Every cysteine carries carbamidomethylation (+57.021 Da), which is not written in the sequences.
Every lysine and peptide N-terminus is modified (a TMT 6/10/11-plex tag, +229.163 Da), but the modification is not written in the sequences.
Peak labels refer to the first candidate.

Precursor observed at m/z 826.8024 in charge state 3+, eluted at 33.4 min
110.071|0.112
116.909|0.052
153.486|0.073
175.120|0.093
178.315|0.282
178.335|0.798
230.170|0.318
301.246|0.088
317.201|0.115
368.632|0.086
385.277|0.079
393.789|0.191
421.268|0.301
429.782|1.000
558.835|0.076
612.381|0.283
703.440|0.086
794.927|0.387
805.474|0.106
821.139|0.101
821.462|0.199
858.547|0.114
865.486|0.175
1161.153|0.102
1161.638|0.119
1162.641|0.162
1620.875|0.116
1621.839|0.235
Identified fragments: 175.120 y1+; 612.381 y6+; 1620.875 y15+; 858.547 b3+; 429.782 b3++; 865.486 b11++; 421.268 b3-NH3++; 821.139 parent-NH3+++; 110.071 imm H; 230.170 whole tag
Best candidate: RKDPEGTPYINHPIGVAR (low, 60%)
Neutral mass: 2477.385 Da

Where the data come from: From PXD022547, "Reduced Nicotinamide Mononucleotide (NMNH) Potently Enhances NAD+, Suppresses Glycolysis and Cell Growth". Species sampled: Homo sapiens. Sample conditions: material: cultured cells. Digestion was done with trypsin. MS instrument: Orbitrap Fusion Lumos | fragmentation: HCD.